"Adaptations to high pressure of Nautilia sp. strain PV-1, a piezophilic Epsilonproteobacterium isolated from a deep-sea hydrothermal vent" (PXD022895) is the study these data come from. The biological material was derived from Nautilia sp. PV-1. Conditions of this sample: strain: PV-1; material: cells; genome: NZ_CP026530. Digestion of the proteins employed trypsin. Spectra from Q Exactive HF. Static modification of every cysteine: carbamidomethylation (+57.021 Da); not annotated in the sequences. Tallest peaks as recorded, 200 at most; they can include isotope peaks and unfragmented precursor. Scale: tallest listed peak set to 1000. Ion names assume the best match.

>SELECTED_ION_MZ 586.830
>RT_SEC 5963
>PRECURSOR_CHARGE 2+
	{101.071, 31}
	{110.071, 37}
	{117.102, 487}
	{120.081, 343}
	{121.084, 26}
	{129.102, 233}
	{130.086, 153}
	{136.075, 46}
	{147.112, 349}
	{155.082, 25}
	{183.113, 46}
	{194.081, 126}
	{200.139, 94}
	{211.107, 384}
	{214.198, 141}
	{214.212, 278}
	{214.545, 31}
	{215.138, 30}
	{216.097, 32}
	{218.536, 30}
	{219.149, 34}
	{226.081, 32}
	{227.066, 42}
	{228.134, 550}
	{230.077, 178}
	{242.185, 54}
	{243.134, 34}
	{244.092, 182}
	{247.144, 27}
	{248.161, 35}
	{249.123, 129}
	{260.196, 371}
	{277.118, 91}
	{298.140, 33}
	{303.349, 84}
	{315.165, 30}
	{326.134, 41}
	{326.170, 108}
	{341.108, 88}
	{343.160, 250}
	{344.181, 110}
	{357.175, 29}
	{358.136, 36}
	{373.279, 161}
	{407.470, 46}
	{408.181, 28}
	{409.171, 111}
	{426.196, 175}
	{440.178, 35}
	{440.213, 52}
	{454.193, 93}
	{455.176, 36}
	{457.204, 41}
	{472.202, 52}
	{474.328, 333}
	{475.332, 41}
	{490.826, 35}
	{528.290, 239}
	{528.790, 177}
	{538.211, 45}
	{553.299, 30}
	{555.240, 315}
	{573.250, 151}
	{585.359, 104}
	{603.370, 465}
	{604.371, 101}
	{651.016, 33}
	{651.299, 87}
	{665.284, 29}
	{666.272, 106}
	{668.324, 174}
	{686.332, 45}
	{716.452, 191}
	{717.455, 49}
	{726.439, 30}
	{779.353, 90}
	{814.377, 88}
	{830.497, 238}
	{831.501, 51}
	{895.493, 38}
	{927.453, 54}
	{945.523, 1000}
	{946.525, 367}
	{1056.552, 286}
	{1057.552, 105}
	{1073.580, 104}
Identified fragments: 147.112 -> y1 +K, 260.196 -> y2 +L, 373.279 -> y3 +I, 474.328 -> y4 +T, 603.370 -> y5 +E, 716.452 -> y6 +I, 830.497 -> y7 +N, 945.523 -> y8 +D, 1073.580 -> y9 +Q, 228.134 -> b2 +VQ, 343.160 -> b3 +D, 457.204 -> b4 +N, 129.102 -> y1-18, 130.086 -> y1-17, 242.185 -> y2-18, 1056.552 -> y9-17, 528.290 -> y9-18^2, 211.107 -> b2-17, 326.134 -> b3-17, 440.178 -> b4-17, 200.139 -> a2, 315.165 -> a3, 215.138 -> internal TI, 216.097 -> internal QD-28, 230.077 -> internal DN, 243.134 -> internal IE, 244.092 -> internal QD, 326.170 -> internal IET-18, 344.181 -> internal IET, 357.175 -> internal NIE, 358.136 -> internal QDN, 472.202 -> internal DNIE, 101.071 -> immonium Q, 475.332 -> y4 iso1, 528.790 -> y9-18^2 iso1, 604.371 -> y5 iso1, 717.455 -> y6 iso1, 831.501 -> y7 iso1, 946.525 -> y8 iso1, 1057.552 -> y9-17 iso1
First choice: VQDNIETILK
Confidence: firm, 99%
Modifications: none; Formula: C51H89N13O18; Calculated monoisotopic mass: 1171.6449 Da; Share of listed intensity explained: 63%; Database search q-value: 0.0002; Residues the ladder does not order: none